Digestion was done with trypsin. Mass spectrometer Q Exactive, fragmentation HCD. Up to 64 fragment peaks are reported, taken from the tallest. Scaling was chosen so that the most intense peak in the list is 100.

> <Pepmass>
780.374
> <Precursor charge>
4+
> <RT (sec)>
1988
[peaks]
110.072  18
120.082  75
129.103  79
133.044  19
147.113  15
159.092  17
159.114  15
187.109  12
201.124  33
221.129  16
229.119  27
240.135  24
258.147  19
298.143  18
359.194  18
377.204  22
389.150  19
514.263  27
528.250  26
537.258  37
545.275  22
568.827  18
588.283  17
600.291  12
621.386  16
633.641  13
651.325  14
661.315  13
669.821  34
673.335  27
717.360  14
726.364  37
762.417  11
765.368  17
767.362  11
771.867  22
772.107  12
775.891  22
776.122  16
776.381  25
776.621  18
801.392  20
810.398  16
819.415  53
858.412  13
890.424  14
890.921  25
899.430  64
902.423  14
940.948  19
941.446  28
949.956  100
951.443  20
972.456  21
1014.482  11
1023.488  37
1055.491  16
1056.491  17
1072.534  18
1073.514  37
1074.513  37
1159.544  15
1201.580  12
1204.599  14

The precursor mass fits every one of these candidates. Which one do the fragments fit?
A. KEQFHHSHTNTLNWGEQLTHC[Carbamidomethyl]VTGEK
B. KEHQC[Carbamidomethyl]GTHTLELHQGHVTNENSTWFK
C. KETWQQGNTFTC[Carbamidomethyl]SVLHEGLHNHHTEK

C = KETWQQGNTFTC[Carbamidomethyl]SVLHEGLHNHHTEK. Counting the matched b and y ions gives 2 for A, 3 for B and 28 for C.

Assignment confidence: 99%
Peak labels: {"949.956": "y16(2+)", "129.103": "y1-H2O", "120.082": "Imm-F", "899.430": "y15(2+)", "819.415": "y14(2+)", "1074.513": "b9 isotope", "1073.514": "b9", "1023.488": "y17(2+)", "537.258": "b9(2+)", "726.364": "y12(2+)", "669.821": "y11(2+)", "941.446": "y16-NH3(2+)", "514.263": "y4", "673.335": "b5", "528.250": "b4-NH3", "890.921": "b15(2+)", "240.135": "b2-H2O", "775.891": "y13(2+)", "377.204": "y3", "545.275": "b4", "972.456": "b8", "801.392": "b6", "258.147": "b2", "940.948": "y16-H2O(2+)", "133.044": "Imm-C(cam)", "359.194": "b3", "110.072": "Imm-H", "1072.534": "y9", "1056.491": "b9-H2O isotope", "765.368": "y6", "159.092": "Imm-W", "776.122": "precursor-NH3(4+)", "1055.491": "b9-H2O", "1159.544": "y20(2+)", "147.113": "y1", "159.114": "int. SV-CO", "651.325": "y5", "717.360": "y12-H2O(2+)", "890.424": "y15-H2O(2+)", "902.423": "y7", "633.641": "y16(3+)", "661.315": "b11(2+)", "858.412": "b7", "1201.580": "y10", "187.109": "int. SV", "1014.482": "y17-H2O(2+)"}